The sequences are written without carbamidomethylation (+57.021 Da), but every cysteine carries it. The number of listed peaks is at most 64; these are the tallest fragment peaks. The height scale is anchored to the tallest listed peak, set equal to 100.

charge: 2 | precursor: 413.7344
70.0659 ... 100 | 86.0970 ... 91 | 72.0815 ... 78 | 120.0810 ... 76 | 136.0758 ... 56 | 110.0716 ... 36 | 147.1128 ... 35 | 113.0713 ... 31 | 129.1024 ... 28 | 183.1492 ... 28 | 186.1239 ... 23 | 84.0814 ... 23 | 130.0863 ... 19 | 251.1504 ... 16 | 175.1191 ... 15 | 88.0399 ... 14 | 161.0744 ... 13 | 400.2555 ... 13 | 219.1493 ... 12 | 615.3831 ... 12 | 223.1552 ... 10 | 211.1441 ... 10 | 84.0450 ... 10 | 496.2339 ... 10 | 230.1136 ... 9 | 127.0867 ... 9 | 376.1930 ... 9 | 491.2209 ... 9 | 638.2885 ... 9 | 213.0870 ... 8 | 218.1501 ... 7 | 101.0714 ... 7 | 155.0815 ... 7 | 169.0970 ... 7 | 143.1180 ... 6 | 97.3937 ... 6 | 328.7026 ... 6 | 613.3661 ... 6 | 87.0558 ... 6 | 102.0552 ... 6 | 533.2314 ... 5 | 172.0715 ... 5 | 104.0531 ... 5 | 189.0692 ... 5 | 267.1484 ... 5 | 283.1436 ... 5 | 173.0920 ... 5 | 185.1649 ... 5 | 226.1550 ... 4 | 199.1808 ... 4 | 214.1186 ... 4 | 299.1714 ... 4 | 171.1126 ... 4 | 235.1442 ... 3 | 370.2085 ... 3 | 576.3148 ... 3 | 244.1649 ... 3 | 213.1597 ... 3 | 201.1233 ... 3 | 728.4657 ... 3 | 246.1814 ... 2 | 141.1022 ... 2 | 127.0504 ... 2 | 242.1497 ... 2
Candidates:
- HLMNLAK [0.95]
PTMs: none
Molecular formula: C36H63N11O9S
Monoisotopic mass: 825.4531 Da
Intensity explained: 31%
Backbone bonds with an ion: 4 of 6
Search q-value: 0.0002
Protein: Glucose-6-phosphate isomerase (PLOB_00034499, A0ABN8P0V6)
Location: 67-73
Species: Porites lobata
Precursor neutral mass: 825.454 Da
Labelled peaks: 84.0814 imm. K-NH3, 86.0970 imm. L/I, 87.0558 imm. N, 104.0531 imm. M, 110.0716 imm. H, 129.1024 y1-H2O, 130.0863 y1-NH3, 147.1128 y1, 201.1233 y2-NH3, 218.1501 y2, 223.1552 a2, 251.1504 b2, 299.1714 NLA internal, 496.2339 b4, 576.3148 y5

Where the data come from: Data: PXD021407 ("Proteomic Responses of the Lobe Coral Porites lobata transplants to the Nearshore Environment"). Sample: Porites lobata. The sample: material: coral fragment; extract: host S9 post-mitochondrial protein fraction, tryptic digest. Enzyme: trypsin. Acquisition: HCD on Q Exactive.